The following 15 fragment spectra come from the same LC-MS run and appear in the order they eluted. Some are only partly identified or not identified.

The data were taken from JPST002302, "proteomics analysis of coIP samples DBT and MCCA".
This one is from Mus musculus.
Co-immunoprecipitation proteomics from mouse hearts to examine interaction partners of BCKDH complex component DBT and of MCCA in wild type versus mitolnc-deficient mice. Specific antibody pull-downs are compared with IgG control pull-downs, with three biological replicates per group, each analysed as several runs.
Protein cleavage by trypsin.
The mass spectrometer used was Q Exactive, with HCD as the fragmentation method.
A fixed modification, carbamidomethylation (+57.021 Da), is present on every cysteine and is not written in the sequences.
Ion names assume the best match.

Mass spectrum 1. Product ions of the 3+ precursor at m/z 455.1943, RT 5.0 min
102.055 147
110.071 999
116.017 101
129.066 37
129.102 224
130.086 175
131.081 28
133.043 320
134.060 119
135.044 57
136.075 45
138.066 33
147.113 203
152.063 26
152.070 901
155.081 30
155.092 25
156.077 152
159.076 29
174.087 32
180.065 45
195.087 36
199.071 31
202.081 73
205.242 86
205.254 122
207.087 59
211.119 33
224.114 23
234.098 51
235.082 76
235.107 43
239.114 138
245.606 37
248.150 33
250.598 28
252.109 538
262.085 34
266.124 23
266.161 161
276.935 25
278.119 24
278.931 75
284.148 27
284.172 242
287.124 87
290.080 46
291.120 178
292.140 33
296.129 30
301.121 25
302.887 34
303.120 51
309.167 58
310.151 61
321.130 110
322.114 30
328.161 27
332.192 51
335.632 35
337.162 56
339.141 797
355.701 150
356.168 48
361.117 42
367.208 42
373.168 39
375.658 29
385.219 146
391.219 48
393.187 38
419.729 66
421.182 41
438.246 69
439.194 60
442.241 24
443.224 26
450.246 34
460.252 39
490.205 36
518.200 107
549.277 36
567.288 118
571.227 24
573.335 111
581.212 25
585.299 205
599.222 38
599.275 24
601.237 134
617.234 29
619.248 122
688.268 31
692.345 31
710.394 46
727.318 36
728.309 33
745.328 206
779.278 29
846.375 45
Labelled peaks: nothing assigned
Top hit: none found
Neutral mass: 1362.561 Da

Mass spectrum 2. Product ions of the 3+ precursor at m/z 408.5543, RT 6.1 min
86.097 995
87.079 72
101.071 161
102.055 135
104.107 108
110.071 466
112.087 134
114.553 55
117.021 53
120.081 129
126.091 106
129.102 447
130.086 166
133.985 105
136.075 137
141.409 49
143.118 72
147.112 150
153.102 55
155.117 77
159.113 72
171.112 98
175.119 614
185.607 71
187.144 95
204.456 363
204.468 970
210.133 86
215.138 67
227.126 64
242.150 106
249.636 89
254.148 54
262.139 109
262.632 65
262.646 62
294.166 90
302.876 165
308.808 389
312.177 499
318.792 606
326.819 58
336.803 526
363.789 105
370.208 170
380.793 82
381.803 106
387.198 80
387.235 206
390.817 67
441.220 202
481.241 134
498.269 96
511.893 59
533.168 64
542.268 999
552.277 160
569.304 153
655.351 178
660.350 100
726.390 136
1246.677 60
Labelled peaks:
ion	m/z
y1+ +R	175.12
y2+ +H	312.18
y3+ +E	441.22
y4+ +T	542.27
y5+ +I	655.35
y6+ +A	726.39
b1+ +[+42.0106]-K	171.11
b2+ +A	242.15
b3+ +Q	370.21
b3++	185.61
b4+ +Q	498.27
b4++	249.64
b5+ +A	569.30
y2-H2O+	294.17
y4-H2O++	262.63
b4-NH3+	481.24
b5-NH3+	552.28
a1+	143.12
int IT-CO	187.14
int IT	215.14
immonium L/I	86.10
immonium Q	101.07
immonium E	102.06
immonium H	110.07
immonium R-NH3	112.09
Top hit: [+42.0106]-KAQQAITEHR
Estimated probability: 0.80
Competing matches: something unlisted (confidence 0.20)
Neutral mass: 1222.641 Da

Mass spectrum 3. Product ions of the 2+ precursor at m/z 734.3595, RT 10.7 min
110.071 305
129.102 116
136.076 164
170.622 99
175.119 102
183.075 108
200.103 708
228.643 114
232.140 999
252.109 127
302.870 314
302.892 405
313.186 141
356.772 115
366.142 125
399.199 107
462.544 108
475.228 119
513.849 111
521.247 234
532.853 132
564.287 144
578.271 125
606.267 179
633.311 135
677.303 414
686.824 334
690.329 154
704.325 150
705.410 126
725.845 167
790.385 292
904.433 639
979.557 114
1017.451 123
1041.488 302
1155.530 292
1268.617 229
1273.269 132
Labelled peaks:
ion	m/z
y1+ +R	175.12
y2+ +G	232.14
y4+ +QN[+0.9840]	475.23
y5+ +M	606.27
y6+ +A	677.30
y7+ +I	790.39
y8+ +N	904.43
y9+ +H	1041.49
y9++	521.25
y10+ +N	1155.53
y10++	578.27
y11+ +I	1268.62
b2+ +AQ	200.10
b3+ +I	313.19
b5+ +NH	564.29
y12-NH3++	690.33
b2-NH3+	183.08
p-NH3++	725.85
int NH	252.11
immonium H	110.07
Top hit: AQINHNIAMQN[+0.9840]GR
Estimated probability: 0.98
PTMs: deamidation on N11; Elemental formula: C59H98N22O20S; Protein's organism: Mus musculus; Neutral mass: 1466.704 Da

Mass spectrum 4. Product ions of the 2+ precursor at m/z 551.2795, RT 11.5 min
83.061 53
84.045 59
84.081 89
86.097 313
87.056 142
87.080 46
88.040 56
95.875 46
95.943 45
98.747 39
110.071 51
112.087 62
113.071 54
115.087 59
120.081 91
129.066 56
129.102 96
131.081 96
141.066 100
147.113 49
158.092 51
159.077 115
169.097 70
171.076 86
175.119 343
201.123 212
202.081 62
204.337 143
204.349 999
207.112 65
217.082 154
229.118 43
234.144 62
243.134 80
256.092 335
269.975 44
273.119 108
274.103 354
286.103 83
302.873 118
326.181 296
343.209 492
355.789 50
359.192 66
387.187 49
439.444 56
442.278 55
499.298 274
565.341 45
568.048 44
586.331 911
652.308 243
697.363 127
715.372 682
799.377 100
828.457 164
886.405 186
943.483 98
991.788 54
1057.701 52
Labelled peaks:
ion	m/z
y1+ +R	175.12
y3+ +PA	343.21
y4+ +V	442.28
y5+ +G	499.30
y6+ +S	586.33
y7+ +E	715.37
y8+ +L	828.46
y9+ +N[+0.9840]	943.48
b2+ +AS	159.08
b3+ +N[+0.9840]	274.10
b4+ +L	387.19
y1-NH3+	158.09
y3-NH3+	326.18
y7-H2O+	697.36
b2-H2O+	141.07
b3-H2O+	256.09
a2+	131.08
a4+	359.19
int PA	169.10
int N[+0.9840]L-CO	201.12
int ES	217.08
int N[+0.9840]L	229.12
int LE	243.13
immonium E-H2O	84.05
immonium L/I	86.10
immonium R-NH3	112.09
Top hit: ASN[+0.9840]LESGVPAR
Estimated probability: 0.99
PTMs: deamidation on N3; Elemental formula: C45H76N14O18; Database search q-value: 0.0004; Neutral mass: 1100.544 Da

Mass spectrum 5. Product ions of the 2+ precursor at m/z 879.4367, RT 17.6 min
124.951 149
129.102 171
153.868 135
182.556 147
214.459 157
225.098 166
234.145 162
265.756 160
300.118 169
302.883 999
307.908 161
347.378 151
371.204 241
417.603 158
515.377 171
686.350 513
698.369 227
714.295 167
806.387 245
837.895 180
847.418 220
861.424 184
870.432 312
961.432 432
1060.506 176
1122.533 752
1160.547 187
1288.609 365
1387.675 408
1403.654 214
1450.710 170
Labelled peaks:
ion	m/z
y2+ +SK	234.15
y3+ +H	371.20
y8+	961.43
y9+ +V	1060.51
y12+ +DEV	1403.65
b7+	698.37
b11+	1160.55
b12+ +Q	1288.61
b13+ +V	1387.68
b15++ +HS	806.39
a2+	129.10
p-H2O++	870.43
Top hit: VGVVDEVVPEDQVHSK, carrying a sodium ion in place of a proton (+21.982 Da) at an undetermined site
Estimated probability: 0.90
Protein's organism: Mus musculus; Neutral mass: 1756.859 Da

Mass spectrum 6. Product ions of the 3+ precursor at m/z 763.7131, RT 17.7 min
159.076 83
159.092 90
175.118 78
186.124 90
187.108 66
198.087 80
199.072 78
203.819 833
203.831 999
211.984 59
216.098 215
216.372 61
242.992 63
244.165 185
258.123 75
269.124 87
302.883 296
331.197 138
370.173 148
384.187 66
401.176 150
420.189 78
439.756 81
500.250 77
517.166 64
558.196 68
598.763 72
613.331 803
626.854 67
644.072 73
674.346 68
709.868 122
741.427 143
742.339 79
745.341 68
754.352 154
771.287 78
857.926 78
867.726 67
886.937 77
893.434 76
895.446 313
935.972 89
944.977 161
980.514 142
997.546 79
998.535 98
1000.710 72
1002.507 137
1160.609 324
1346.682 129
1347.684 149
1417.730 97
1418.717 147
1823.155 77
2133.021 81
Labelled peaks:
ion	m/z
y2+ +PK	244.17
y3+ +S	331.20
y6+ +PGQ	613.33
y7+ +K	741.43
y9+ +QQ	997.55
y10+ +Y	1160.61
y11+ +W	1346.68
y12+ +A	1417.73
y16++	895.45
y17++ +V	944.98
b2+ +AS	159.08
b4+ +QN	401.18
b5+ +V	500.25
y9-NH3+	980.51
y15-H2O++	857.93
y16-NH3++	886.94
y17-H2O++	935.97
b3-H2O+	269.12
int PGQS	370.17
int YQQ	420.19
immonium W	159.09
y11+ isotope	1347.68
Top hit: ASQNVGTN[+0.9840]VAWYQQKPGQSPK
Estimated probability: 0.50
Competing matches: something unlisted (confidence 0.50)
Neutral mass: 2288.117 Da

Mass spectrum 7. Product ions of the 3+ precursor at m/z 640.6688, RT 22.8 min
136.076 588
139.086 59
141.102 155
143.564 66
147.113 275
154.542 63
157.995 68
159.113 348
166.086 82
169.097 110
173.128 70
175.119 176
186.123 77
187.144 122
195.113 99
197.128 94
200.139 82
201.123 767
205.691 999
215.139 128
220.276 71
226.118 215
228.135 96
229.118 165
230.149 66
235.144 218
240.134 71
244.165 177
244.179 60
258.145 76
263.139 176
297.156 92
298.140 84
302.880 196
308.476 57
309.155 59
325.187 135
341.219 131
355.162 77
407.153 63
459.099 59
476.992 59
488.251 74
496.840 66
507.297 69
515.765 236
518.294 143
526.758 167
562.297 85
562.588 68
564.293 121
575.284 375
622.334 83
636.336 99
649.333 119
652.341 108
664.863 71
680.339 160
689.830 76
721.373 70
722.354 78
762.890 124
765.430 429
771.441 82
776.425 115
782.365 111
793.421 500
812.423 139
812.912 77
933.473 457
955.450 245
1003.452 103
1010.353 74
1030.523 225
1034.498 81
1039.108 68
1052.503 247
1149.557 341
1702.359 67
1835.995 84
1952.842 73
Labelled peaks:
ion	m/z
y1+ +K	147.11
y4+ +MTK	507.30
y5+ +E	636.34
y8+ +PAE[+21.9819]	955.45
y9+ +P	1052.50
y9++	526.76
y10+ +P	1149.56
y10++	575.28
y13++ +YVL	762.89
y14++ +V	812.42
b2+ +AP	169.10
b3+ +Q	297.16
b7+	771.44
y9-H2O+	1034.50
a2+	141.10
int PQV	325.19
int PQVY	488.25
immonium Y	136.08
Top hit: APQVYVLPPPAEEMTKK, carrying a sodium ion in place of a proton (+21.982 Da) at an undetermined site
Estimated probability: 0.90
Neutral mass: 1918.985 Da

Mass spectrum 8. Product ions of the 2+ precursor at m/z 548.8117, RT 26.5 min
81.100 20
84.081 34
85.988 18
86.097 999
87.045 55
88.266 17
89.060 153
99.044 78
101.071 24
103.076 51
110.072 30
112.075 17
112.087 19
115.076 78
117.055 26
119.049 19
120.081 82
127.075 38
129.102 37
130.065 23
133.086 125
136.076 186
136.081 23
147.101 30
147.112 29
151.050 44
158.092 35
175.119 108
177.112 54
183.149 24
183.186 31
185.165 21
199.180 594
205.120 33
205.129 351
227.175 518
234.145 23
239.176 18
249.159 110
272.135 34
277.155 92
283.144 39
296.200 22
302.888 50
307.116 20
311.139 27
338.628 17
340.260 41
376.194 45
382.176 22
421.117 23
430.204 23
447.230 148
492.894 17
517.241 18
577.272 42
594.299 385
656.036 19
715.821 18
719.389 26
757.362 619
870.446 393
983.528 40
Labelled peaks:
ion	m/z
y1+ +R	175.12
y3+ +SN	376.19
y4+ +A	447.23
y5+ +F	594.30
y6+ +Y	757.36
y7+ +I	870.45
y8+ +L	983.53
b2+ +LL	227.18
b3+ +I	340.26
y1-NH3+	158.09
y2-NH3+	272.14
y4-NH3+	430.20
y5-NH3+	577.27
a2+	199.18
int IY-CO	249.16
int IY	277.16
int YF-CO	283.14
int YF	311.14
int YFA	382.18
immonium L/I	86.10
immonium R-NH3	112.09
immonium F	120.08
immonium Y	136.08
Top hit: LLIYFASNR
Estimated probability: 0.75
Competing matches: something unlisted (confidence 0.25)
Neutral mass: 1095.609 Da

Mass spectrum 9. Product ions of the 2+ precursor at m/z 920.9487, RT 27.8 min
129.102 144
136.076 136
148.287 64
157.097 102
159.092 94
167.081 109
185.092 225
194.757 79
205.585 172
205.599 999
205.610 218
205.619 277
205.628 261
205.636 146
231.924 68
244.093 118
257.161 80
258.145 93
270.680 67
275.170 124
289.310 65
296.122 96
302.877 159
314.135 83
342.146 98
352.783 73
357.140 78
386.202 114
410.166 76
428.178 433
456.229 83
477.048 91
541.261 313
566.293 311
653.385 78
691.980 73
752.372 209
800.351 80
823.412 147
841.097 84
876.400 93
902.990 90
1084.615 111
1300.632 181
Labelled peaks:
ion	m/z
y2+ +QK	275.17
y4+ +YQ	566.29
y5+ +W	752.37
y6+ +A	823.41
y10+	1300.63
b2+ +[+26.0157]-AS	185.09
b3+ +E	314.14
b4+ +N	428.18
b5+ +I	541.26
y1-H2O+	129.10
y2-H2O+	257.16
y2-NH3+	258.15
y3-NH3+	386.20
b2-H2O+	167.08
b3-H2O+	296.12
b4-H2O+	410.17
a2+	157.10
int EN	244.09
immonium Y	136.08
immonium W	159.09
Top hit: [+26.0157]-ASENIYSNLAWYQQK
Estimated probability: 0.85
Competing matches: something unlisted (confidence 0.15)
PTMs: an acetaldehyde adduct on the N-terminus; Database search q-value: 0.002; Neutral mass: 1839.883 Da

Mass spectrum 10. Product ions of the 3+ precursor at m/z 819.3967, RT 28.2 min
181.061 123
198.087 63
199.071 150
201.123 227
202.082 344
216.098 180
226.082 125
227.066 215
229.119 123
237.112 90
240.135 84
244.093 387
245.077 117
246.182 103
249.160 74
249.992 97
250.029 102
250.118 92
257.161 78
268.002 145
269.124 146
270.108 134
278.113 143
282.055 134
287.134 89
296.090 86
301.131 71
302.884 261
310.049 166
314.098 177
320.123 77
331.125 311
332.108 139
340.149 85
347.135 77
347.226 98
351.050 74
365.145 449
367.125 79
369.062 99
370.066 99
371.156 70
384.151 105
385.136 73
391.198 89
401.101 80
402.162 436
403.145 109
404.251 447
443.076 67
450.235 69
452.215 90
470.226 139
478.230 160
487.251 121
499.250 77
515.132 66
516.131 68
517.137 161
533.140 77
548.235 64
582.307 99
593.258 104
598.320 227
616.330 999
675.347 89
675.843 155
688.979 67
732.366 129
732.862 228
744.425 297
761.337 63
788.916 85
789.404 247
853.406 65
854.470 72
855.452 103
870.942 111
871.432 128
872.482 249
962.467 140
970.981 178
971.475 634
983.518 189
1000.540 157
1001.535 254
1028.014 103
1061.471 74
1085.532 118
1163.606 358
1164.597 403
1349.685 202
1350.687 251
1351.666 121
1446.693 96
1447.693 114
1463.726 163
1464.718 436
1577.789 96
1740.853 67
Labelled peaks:
ion	m/z
y2+ +VK	246.18
y3+ +T	347.23
y4+ +G	404.25
y6+ +PD	616.33
y7+ +K	744.43
y8+ +Q	872.48
y9+ +Q	1000.54
y10+ +Y	1163.61
y10++	582.31
y11+ +W	1349.69
y11++	675.35
y12+ +N[+0.9840]	1464.72
y12++	732.86
y13+ +L	1577.79
y13++	789.40
y14+ +Y	1740.85
y14++	870.94
y16++ +SN	971.48
y17++ +I	1028.01
y18++ +D	1085.53
b3+ +ASQ	287.13
b4+ +D	402.16
y6-H2O+	598.32
y8-H2O+	854.47
y8-NH3+	855.45
y9-NH3+	983.52
y12-H2O+	1446.69
y12-NH3+	1447.69
y16-H2O++	962.47
b3-H2O+	269.12
b3-NH3+	270.11
b4-H2O+	384.15
b4-NH3+	385.14
int SQ-H2O	198.09
int IS	201.12
int SN	202.08
int SQ	216.10
int DI	229.12
int QD	244.09
int NY-CO	250.12
int QK	257.16
int NY	278.11
int SQD	331.13
int SNY-H2O	347.14
int SNY	365.15
int PDGT	371.16
int NYL	391.20
int PDGTV	470.23
int ISNY	478.23
y11+ isotope	1350.69
Top hit: ASQDISNYLN[+0.9840]WYQQKPDGTVK
Estimated probability: 0.95
PTMs: deamidation on N10; Elemental formula: C109H162N28O37; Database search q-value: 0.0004; Neutral mass: 2455.168 Da

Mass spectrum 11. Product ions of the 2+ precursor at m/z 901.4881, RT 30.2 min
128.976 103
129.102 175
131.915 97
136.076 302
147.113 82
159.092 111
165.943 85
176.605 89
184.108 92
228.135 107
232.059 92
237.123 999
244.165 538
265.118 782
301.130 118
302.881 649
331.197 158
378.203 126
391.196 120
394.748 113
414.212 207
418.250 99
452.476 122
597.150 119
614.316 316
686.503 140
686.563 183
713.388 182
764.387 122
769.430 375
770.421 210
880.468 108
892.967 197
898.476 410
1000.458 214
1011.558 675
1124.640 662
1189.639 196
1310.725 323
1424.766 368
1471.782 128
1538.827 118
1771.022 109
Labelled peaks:
ion	m/z
y1+ +K	147.11
y2+ +P	244.17
y3+ +S	331.20
y6+ +PGQ[+0.9840]	614.32
y7+ +R	770.42
y8+ +Q	898.48
y9+ +L	1011.56
y10+ +L	1124.64
y11+ +W	1310.73
y12+ +N	1424.77
y13++ +L	769.43
b2+ +TY	265.12
b3+ +L	378.20
b12+	1471.78
y1-H2O+	129.10
y8-H2O+	880.47
a2+	237.12
p-NH3++	892.97
int LN	228.14
int NW	301.13
int YLN	391.20
int LNW	414.21
immonium Y	136.08
immonium W	159.09
Top hit: TYLNWLLQRPGQ[+0.9840]SPK
Estimated probability: 0.95
PTMs: deamidation on Q12; Elemental formula: C83H128N22O23; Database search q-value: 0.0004; Neutral mass: 1800.962 Da

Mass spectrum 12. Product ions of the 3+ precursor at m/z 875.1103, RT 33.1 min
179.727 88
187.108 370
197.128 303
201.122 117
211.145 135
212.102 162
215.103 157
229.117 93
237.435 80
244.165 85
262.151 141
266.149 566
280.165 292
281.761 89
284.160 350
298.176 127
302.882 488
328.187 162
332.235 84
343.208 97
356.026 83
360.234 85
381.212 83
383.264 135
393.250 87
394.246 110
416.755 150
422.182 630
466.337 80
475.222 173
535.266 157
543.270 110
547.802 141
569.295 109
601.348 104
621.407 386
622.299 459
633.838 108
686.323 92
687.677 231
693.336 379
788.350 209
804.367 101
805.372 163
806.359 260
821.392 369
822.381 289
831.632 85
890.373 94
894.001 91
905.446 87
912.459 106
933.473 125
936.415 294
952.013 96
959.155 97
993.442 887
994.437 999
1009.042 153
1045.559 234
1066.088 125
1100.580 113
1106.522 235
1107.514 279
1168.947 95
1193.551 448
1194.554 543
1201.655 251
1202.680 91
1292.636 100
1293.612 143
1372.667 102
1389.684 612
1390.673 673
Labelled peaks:
ion	m/z
y3+ +SCR	422.18
y4+ +I	535.27
y5+ +S	622.30
y6+ +A	693.34
y7+ +Q	821.39
y8+ +D	936.42
y9+ +G	993.44
y10+ +L	1106.52
y11+ +S	1193.55
y12+ +V	1292.64
y13+ +P	1389.68
y7-NH3+	804.37
y13-NH3+	1372.67
int PVS-H2O	266.15
int PLS-H2O	280.17
int PVS	284.16
int PLS	298.18
int PVSLGD	569.30
y7-NH3+ isotope	805.37
y9+ isotope	994.44
y11+ isotope	1194.55
Top hit: DFLM[+15.9949]AQTPLSLPVSLGDQASISCR isolated at M+1
Estimated probability: 0.80
Competing matches: DFLMAQTP[+15.9949]LSLPVSLGDQASISCR isolated at M+1 (confidence 0.05); something unlisted (confidence 0.15)
These differ only in where the modification sits.
Protein's organism: Mus musculus; Neutral mass: 2622.309 Da (M+1 peak)

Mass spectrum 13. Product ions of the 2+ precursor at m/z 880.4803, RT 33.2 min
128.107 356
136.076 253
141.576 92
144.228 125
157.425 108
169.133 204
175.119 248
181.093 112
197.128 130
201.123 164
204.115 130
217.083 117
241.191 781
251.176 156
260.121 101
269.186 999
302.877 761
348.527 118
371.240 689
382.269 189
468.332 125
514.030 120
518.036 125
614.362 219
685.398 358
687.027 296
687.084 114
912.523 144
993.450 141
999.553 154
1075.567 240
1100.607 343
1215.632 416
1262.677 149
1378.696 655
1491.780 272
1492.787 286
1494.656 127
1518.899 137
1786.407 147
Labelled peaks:
ion	m/z
y1+ +R	175.12
y3+ +PV	371.24
y6+ +SGV	614.36
y7+ +A	685.40
y9+ +NL	912.52
y10+ +S	999.55
y11+ +T	1100.61
y12+ +D	1215.63
y13+ +Y	1378.70
y14+ +I	1491.78
b2+ +[+42.0106]-LL	269.19
b3+ +I	382.27
b9+	1075.57
b2-H2O+	251.18
a1+	128.11
a2+	241.19
int VP-CO	169.13
int VP	197.13
int DT	217.08
immonium Y	136.08
y14+ isotope	1492.79
Top hit: [+42.0106]-LLIYDTSNLASGVPVR
Estimated probability: 0.70
Competing matches: something unlisted (confidence 0.30)
Neutral mass: 1758.946 Da

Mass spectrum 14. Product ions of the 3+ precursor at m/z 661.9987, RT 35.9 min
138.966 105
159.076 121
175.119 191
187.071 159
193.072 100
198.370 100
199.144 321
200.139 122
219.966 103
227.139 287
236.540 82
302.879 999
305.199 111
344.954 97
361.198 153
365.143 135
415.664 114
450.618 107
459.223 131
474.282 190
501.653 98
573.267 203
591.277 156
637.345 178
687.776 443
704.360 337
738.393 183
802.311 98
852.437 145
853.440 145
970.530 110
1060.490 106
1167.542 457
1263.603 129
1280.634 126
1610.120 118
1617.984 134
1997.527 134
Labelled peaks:
ion	m/z
y1+ +R	175.12
y2+ +W	361.20
y3+ +L	474.28
y4+ +Y	637.35
y5+ +T	738.39
y6+ +N	852.44
y9+ +GEE	1167.54
y10+ +L	1280.63
b2+ +[+42.0106]-AL	227.14
b5+ +YSN	591.28
b6+ +I	704.36
y10-NH3+	1263.60
b4-H2O+	459.22
b5-H2O+	573.27
a2+	199.14
int GE-CO	159.08
int GE	187.07
int YSN	365.14
y6+ isotope	853.44
Top hit: [+42.0106]-ALYSNILGEENTYLWR
Estimated probability: 0.85
Competing matches: something unlisted (confidence 0.15)
PTMs: acetylation on the N-terminus; Elemental formula: C91H134N22O28; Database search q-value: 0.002; Protein's organism: Mus musculus; Neutral mass: 1982.974 Da

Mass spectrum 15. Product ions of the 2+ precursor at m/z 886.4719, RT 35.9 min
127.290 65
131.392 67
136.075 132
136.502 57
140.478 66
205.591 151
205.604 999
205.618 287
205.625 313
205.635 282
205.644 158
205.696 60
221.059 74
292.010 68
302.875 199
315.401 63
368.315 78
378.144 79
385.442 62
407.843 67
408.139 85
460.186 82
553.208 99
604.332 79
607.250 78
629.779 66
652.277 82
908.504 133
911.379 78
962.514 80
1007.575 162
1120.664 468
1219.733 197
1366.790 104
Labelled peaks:
ion	m/z
y7+	908.50
y8+ +V	1007.58
y9+ +L	1120.66
y10+ +V	1219.73
y11+ +F	1366.79
b2+ +GM[+31.9898]	221.06
b6+	553.21
b7+ +V	652.28
int YDE	408.14
immonium Y	136.08
Top hit: GM[+31.9898]GGAFVLVLYDEIKK
Estimated probability: 0.40
Competing matches: something unlisted (confidence 0.60)
Neutral mass: 1770.929 Da